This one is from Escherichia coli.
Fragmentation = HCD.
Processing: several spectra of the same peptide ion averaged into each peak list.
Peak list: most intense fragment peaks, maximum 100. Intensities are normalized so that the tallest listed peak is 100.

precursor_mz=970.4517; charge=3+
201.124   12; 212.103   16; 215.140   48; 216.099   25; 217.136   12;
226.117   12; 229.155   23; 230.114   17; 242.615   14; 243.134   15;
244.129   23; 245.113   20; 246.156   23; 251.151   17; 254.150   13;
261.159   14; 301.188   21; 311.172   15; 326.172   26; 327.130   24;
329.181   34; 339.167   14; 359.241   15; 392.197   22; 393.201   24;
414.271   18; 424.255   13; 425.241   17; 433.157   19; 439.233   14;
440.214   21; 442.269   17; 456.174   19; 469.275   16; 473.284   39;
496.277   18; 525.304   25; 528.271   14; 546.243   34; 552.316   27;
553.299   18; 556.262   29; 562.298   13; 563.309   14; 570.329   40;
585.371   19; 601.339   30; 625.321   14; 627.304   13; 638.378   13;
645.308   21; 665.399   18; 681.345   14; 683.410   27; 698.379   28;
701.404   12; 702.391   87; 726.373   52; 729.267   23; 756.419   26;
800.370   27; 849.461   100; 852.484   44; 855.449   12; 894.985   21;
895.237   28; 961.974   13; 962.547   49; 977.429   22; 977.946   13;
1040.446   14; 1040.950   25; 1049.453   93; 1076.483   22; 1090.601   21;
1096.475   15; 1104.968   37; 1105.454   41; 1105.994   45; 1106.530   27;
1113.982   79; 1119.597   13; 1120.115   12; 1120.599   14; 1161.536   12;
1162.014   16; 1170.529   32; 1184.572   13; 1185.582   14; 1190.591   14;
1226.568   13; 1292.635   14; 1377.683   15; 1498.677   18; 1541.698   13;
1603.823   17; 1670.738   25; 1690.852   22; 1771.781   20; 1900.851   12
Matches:
  LTGGLQLPNDETGDC(gsh)QLFTQNLAR [0.99]
Mods: glutathionylation on C15
Calculated monoisotopic mass: 2908.3331 Da
Share of listed intensity explained: 47%
Protein: D-amino acid dehydrogenase (dadA, P0A6J5)
Protein positions: 186-209
Species: Escherichia coli
Order not shown by the fragments: L1-T2, P8-D10, G13-D14, A23-R24
Annotation: 849.46: y7, 702.39: y6, 1113.98: y17 2+, 962.55: y8, 215.14: b2, 1105.45: y17-NH3 2+, 570.33: b6, 473.28: y4, 1104.97: y17-H2O 2+, 329.18: b4, 1170.53: y18 2+, 601.34: y5, 683.41: b7, 552.32: b6-H2O, 216.10: internal-TGG, 1670.74: y12, 327.13: internal-PND, 246.16: y2, 440.21: internal-LPND, 301.19: a4, 1090.60: y9, 1771.78: y13, 456.17: internal-PNDE, 414.27: a5, 553.30: b6-NH3, 1498.68: y10, 665.40: b7-H2O, 442.27: b5, 425.24: y7 2+, 230.11: internal-TQ, 1162.01: y18-NH3 2+, 212.10: internal-PN, 359.24: y3, 311.17: b4-H2O, 261.16: internal-LF, 424.26: b5-H2O, 254.15: b3-H2O, 1161.54: y18-H2O 2+, 1900.85: y14